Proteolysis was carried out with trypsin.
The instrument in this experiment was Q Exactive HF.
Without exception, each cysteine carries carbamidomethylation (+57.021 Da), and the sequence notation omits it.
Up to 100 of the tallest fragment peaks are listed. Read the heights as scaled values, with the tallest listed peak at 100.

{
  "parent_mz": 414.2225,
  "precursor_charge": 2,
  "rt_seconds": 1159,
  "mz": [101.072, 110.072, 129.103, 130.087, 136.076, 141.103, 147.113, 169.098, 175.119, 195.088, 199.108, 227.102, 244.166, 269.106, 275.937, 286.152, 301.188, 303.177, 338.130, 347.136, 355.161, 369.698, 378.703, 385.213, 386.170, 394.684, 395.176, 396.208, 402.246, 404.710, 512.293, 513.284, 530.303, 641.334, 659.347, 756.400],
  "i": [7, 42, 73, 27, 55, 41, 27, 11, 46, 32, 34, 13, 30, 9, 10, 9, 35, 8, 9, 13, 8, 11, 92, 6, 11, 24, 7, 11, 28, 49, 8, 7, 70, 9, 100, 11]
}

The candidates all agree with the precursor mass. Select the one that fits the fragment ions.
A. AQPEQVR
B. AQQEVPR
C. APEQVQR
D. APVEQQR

The answer is C, APEQVQR. Match counts for b and y ions: 4 for A, 3 for B, 8 for C and 6 for D.

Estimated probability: 0.99
Ions assigned:
  175.119 y1
  303.177 y2
  402.246 y3
  530.303 y4
  659.347 y5
  756.400 y6
  378.703 y6²⁺
  169.098 b2
  286.152 y2-NH3
  512.293 y4-H2O
  641.334 y5-H2O
  369.698 y6-H2O²⁺
  141.103 a2
  199.108 int PE-CO
  227.102 int PE
  355.161 int PEQ
  101.072 immonium Q